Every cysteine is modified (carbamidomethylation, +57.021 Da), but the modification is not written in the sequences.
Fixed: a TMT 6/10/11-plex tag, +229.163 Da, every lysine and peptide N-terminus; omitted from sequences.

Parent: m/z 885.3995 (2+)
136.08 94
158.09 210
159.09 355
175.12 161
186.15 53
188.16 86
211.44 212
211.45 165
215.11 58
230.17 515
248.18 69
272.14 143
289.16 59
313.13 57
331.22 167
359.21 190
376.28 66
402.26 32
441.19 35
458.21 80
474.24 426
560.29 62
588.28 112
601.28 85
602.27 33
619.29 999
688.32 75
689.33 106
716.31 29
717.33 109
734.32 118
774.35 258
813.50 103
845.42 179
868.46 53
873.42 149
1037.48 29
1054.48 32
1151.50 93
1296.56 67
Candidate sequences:
- EDNEGVYN(deam)GSWGGR - 99%
Monoisotopic mass: 1768.7855 Da | Cleavages seen: 10 of 13 | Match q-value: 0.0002 | Protein match: Alpha-aminoadipic semialdehyde dehydrogenase (Aldh7a1, Q9DBF1) | Position in protein: 49-62
Assignments:
mz,ion
175.12,y1
289.16,y3
619.29,y6
734.32,y7
1296.56,y12
359.21,b1
474.24,b2
588.28,b3
717.33,b4
774.35,b5
873.42,b6
1151.50,b8
158.09,y1-NH3
215.11,y2-NH3
272.14,y3-NH3
458.21,y4-NH3
601.28,y6-H2O
602.27,y6-NH3
716.31,y7-H2O
331.22,a1
560.29,a3
689.33,a4
845.42,a6
136.08,Imm-Y
159.09,Imm-W
230.17,tag ion

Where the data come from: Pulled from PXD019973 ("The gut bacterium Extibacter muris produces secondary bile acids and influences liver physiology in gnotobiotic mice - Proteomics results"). Sampled organism(s): Mus musculus. Experimental condition: material: liver. The protease used was trypsin. Which instrument? Q Exactive HF.